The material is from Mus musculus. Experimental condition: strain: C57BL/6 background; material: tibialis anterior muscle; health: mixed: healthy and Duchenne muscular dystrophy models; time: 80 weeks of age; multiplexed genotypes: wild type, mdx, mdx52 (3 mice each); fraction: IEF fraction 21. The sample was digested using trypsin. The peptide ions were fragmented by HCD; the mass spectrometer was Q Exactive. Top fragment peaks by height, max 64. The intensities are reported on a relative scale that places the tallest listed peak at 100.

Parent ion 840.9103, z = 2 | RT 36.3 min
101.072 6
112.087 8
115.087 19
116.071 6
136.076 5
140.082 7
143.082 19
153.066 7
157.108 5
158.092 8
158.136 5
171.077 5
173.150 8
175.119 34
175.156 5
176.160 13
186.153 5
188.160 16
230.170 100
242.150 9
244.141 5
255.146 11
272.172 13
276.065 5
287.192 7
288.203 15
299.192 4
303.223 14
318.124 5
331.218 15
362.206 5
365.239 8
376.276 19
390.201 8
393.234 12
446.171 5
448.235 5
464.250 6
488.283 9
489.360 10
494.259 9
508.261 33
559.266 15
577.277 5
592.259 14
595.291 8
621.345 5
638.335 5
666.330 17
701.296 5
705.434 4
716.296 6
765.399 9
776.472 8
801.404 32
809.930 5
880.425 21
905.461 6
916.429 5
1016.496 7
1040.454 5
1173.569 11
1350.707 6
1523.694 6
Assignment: [+229.1629]-YDSAVDC[+57.0215]LQQPR (prob. 0.90)
Modifications: a TMT 6/10/11-plex tag on the N-terminus and carbamidomethylation on C7
Mass error: -4.7 ppm
Intensity explained: 51%
Cleavages seen: 9 of 11
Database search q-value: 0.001
Measured neutral mass: 1679.806 Da
Order not fixed by the main ion series: L8-Q10
Explained peaks:
| m/z | ion |
|---|---|
| 175.119 | y1 |
| 272.172 | y2 |
| 801.404 | y6 |
| 916.429 | y7 |
| 1173.569 | y10 |
| 393.234 | b1 |
| 508.261 | b2 |
| 595.291 | b3 |
| 666.330 | b4 |
| 765.399 | b5 |
| 880.425 | b6 |
| 1040.454 | b7 |
| 157.108 | y1-18 |
| 158.092 | y1-17 |
| 255.146 | y2-17 |
| 577.277 | b3-18 |
| 365.239 | a1 |
| 638.335 | a4 |
| 446.171 | internal-AVDC[+57.0215] |
| 101.072 | imm(Q) |
| 112.087 | imm(R-17) |
| 136.076 | imm(Y) |
| 230.170 | whole tag |